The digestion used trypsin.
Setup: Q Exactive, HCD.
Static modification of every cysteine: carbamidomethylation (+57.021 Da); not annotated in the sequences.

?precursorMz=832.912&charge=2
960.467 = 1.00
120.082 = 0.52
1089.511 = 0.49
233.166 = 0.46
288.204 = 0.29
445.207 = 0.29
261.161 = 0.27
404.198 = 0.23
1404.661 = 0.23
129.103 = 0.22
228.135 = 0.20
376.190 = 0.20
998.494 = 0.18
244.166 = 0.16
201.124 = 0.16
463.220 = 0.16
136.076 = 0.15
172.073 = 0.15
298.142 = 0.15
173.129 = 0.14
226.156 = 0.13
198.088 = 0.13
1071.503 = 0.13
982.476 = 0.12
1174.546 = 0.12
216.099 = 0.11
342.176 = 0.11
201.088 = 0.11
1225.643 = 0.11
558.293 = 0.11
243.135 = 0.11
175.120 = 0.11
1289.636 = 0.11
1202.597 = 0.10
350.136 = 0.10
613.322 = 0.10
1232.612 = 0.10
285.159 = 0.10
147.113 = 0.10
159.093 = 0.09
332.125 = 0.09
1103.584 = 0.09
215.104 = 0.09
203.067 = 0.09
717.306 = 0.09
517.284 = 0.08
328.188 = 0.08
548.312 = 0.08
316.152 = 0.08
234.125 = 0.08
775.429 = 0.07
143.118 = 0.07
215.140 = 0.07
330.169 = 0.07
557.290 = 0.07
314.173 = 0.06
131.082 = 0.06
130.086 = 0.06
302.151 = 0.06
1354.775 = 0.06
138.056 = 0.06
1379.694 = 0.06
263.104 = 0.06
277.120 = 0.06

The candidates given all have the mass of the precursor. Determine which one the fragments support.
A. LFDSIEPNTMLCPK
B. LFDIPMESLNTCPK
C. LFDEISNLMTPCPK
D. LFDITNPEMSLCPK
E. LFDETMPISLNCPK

LFDSIEPNTMLCPK, choice A. b and y ions with a match: 12 for A, 7 for B, 8 for C, 8 for D and 7 for E.

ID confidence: firm, 99%
Fragment assignments:
960.467 y(8)+
120.082 Imm-F
1089.511 y(9)+
233.166 a(2)+
445.207 b(4)-H2O+
261.161 b(2)+
404.198 y(3)+
1404.661 y(12)+
129.103 y(1)-H2O+
376.190 b(3)+
244.166 y(2)+
201.124 internal SI
463.220 b(4)+
298.142 internal DSI-H2O
173.129 internal SI-CO
226.156 y(2)-H2O+
198.088 internal NT-H2O
1071.503 y(9)-H2O+
216.099 internal NT
558.293 b(5)-H2O+
243.135 internal IE
1289.636 y(11)+
1202.597 y(10)+
350.136 internal FDS
147.113 y(1)+
332.125 internal FDS-H2O
203.067 internal DS
717.306 internal PNTMLC
517.284 y(4)+
316.152 internal DSI
215.140 internal IE-CO
330.169 internal SIE
130.086 y(1)-NH3+
263.104 internal FD